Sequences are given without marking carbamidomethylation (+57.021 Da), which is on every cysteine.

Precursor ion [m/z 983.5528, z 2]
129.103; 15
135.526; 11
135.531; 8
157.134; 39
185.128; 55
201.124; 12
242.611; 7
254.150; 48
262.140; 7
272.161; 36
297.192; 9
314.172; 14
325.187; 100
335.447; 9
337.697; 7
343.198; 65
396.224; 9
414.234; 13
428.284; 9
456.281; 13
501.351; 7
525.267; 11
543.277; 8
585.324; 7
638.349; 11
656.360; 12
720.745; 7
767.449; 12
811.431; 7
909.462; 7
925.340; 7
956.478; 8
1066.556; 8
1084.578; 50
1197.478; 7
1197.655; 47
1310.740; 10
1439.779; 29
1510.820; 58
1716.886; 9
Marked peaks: 501.35 y4; 767.45 y6 +HE; 1084.58 y9 +TSE; 1197.66 y10 +L; 1310.74 y11 +L; 1439.78 y12 +E; 1510.82 y13 +A; 185.13 b2 +AL; 272.16 b3 +S; 343.20 b4 +A; 456.28 b5 +I; 656.36 b7 +AE; 811.43 b15^2+; 129.10 y1-18; 1066.56 y9-18; 254.15 b3-18; 325.19 b4-18; 638.35 b7-18; 157.13 a2; 428.28 a5; 201.12 internal-LS; 314.17 internal-IAE
Assignment: ALSAIAELLTSEHERVVK - 0.99
Molecular formula: C86H148N24O28
Calculated monoisotopic mass: 1965.0895 Da
Precursor error: +0.8 ppm
Intensity explained: 81%
Order not shown by the fragments: A1-L2, T10-E12, H13-E14, V16-K18

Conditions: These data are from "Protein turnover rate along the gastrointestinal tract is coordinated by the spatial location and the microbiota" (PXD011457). Species: Mus musculus. The sample: fraction: SAX fraction pH 3. Protease: trypsin. Fragmentation was done with HCD.